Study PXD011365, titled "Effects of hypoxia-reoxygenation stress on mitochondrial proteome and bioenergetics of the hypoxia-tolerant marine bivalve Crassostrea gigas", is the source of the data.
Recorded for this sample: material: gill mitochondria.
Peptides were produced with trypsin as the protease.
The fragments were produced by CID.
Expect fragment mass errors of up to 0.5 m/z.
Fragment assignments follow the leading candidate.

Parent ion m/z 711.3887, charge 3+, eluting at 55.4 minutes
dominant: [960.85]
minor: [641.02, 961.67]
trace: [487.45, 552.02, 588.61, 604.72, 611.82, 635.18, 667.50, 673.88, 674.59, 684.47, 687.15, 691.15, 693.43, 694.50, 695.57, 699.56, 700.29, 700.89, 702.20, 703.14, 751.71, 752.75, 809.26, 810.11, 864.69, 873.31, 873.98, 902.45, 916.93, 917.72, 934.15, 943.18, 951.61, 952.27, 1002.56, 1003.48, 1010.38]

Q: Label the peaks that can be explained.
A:
960.85  y18^2
641.02  y18^3
1010.38  y19^2
809.26  y15^2
751.71  y14^2
951.61  y18-H2O^2
916.93  y17^2

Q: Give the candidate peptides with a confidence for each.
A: IVSSEDVGKDEASVQSLLKK (confident, 99%)